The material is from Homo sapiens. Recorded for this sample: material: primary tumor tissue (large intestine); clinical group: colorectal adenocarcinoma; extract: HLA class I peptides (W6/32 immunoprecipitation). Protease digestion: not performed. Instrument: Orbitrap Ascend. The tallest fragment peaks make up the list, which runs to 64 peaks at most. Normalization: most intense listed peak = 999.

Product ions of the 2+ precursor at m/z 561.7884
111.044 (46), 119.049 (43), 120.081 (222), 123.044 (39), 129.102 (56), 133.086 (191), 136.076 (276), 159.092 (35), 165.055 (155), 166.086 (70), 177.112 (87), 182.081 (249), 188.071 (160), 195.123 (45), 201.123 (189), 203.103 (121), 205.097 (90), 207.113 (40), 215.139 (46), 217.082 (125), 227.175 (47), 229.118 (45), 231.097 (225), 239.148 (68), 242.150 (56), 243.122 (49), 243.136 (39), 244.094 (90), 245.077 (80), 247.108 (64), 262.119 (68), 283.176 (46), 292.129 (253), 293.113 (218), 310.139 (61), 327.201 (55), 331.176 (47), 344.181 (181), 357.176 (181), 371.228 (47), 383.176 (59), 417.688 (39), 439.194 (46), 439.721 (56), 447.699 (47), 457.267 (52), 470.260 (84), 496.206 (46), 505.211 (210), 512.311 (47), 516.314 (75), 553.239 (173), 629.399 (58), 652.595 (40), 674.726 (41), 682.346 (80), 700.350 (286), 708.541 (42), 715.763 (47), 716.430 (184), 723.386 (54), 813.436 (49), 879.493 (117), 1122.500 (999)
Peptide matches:
1. TEILQDIQY (firm, 99%)
Mods: none
Molecular formula: C50H79N11O18
Share of listed intensity explained: 32%
Bond coverage: 6 of 8
Neutral mass: 1121.562 Da
Labelled peaks:
182.08,y1
310.14,y2
231.10,b2
344.18,b3
457.27,b4
700.35,b6
813.44,b7
292.13,y2-H2O
293.11,y2-NH3
682.35,b6-H2O
203.10,a2
357.18,internal LQD
470.26,internal ILQD
136.08,Y immonium